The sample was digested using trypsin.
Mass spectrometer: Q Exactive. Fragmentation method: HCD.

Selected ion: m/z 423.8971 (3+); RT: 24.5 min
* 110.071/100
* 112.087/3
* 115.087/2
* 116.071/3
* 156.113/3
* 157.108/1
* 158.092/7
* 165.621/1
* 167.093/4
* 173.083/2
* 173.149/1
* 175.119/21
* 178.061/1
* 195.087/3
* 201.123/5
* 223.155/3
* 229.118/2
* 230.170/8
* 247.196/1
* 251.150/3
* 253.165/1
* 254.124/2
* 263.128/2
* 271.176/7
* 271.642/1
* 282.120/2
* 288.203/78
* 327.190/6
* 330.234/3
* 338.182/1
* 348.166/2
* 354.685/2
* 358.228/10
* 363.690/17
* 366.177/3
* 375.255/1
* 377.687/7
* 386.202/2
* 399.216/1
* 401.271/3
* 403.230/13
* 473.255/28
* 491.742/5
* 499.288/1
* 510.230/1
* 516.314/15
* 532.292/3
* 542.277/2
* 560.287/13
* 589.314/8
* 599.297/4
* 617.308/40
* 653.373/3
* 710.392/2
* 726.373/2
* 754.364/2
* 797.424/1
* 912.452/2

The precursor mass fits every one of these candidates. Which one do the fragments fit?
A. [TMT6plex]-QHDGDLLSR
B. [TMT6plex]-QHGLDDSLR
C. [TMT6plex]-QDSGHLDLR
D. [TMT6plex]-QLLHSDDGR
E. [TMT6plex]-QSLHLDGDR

Option: C; peptide: [TMT6plex]-QDSGHLDLR.

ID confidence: very strong, 99%
Peaks accounted for:
110.071	Imm-H
112.087	Imm-R-NH3
157.108	y1-H2O
158.092	y1-NH3
167.093	internal GH-CO
175.119	y1
195.087	internal GH
201.123	internal LD-CO
223.155	internal HL-CO
229.118	internal LD
230.170	tag ion
251.150	internal HL
271.176	y2-NH3
282.120	internal SGH
288.203	y2
327.190	y5^2+
330.234	a1
358.228	b1
366.177	internal HLD
377.687	b5^2+
386.202	y3-NH3
399.216	y7^2+
403.230	y3
473.255	b2
491.742	b7^2+
499.288	y4-NH3
516.314	y4
532.292	a3
542.277	b3-H2O
560.287	b3
589.314	a4
599.297	b4-H2O
617.308	b4
653.373	y5
710.392	y6
726.373	a5
754.364	b5
797.424	y7
912.452	y8